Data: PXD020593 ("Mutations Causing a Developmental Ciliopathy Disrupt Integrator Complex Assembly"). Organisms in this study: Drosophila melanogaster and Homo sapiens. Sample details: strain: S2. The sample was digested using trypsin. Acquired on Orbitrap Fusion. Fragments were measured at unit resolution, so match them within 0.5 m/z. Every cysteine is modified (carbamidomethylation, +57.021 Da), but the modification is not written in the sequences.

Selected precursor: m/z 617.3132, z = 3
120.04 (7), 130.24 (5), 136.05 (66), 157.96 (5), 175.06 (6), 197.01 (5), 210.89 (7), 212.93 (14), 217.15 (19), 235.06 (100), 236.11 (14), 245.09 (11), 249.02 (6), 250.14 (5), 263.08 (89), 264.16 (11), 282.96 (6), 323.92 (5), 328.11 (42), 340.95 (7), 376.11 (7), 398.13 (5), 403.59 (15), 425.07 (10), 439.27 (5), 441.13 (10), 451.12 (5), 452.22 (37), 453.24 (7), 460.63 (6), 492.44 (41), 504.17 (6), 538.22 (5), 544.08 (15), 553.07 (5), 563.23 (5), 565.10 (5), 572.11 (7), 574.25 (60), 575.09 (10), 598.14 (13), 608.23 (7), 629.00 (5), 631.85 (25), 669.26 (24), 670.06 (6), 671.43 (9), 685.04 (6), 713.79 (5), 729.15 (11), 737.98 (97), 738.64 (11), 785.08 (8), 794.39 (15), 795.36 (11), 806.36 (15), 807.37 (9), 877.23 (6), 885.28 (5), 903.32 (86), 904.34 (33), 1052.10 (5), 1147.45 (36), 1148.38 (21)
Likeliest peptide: VYLPDDPFPHAFYLR
Estimated confidence: 99%
Not ruled out: nothing close
Mods: none | Molecular formula: C91H124N20O22 | Theoretical neutral mass: 1848.9199 Da | Bond coverage: 10 of 14 | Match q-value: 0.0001 | Order not fixed by the main ion series: V1-Y2, P4-D5, P7-F8, Y13-L14
Fragment ions: 235.06: a2, 737.98: y12++, 263.08: b2, 903.32: y7, 136.05: immonium Y, 574.25: y9++, 492.44: y12+++, 452.22: y7++, 1147.45: y9, 904.34: y7 13C, 631.85: y10++, 669.26: y5, 1148.38: y9 13C, 403.59: y6++, 794.39: y13++, 806.36: y6, 598.14: y4, 245.09: b2-H2O, 807.37: y6 13C, 376.11: b3, 120.04: immonium F, 670.06: y5 13C, 175.06: y1, 157.96: y1-NH3, 451.12: y3